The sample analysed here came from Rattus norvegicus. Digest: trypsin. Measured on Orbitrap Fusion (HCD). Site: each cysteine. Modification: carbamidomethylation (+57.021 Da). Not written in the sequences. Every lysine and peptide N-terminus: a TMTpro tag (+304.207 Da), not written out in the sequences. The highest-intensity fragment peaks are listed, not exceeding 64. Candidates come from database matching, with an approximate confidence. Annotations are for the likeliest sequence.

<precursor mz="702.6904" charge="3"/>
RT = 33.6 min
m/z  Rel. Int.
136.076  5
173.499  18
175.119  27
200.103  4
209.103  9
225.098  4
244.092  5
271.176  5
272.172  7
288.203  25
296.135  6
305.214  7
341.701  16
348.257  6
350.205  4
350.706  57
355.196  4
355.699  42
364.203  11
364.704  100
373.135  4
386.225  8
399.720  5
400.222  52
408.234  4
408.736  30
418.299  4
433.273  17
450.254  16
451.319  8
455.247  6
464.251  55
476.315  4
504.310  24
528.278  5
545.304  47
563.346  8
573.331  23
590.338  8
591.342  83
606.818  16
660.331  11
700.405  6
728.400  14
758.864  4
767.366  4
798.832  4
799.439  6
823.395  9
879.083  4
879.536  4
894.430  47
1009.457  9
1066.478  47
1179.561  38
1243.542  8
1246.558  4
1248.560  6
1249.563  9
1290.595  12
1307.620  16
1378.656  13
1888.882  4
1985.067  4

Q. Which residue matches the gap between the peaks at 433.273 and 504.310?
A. Gap 71.037: alanine (A), residue mass 71.037.

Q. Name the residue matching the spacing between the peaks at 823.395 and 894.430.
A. It works out to 71.035, which fits alanine (A) (residue mass 71.037).

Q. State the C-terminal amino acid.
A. Residue: arginine (R).

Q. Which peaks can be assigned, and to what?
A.
136.076 immonium Y
175.119 y(1)
200.103 internal-AQ
209.103 internal-HA
225.098 internal-SH
244.092 internal-DQ
271.176 y(2)-NH3
288.203 y(2)
296.135 internal-ASH
305.214 whole tag
355.699 b(4)-H2O 2+
364.704 b(4) 2+
373.135 internal-DQE
400.222 b(5) 2+
433.273 b(1)
455.247 b(6)-H2O 2+
464.251 b(6) 2+
476.315 a(2)
504.310 b(2)
528.278 y(4)-NH3
545.304 y(4)
563.346 a(3)
573.331 b(3)-H2O
591.342 b(3)
606.818 b(9) 2+
660.331 y(5)
700.405 a(4)
728.400 b(4)
799.439 b(5)
823.395 y(6)
894.430 y(7)
1009.457 y(8)
1066.478 y(9)
1179.561 y(10)
1290.595 y(11)-NH3
1307.620 y(11)
1378.656 y(12)

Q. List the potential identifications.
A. {"QASHAQLGDAYDQEIR": "confident, 99%"}

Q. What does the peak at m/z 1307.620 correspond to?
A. m/z 1307.620 = y(11); the last 11 residues (QLGDAYDQEIR), charge 1+.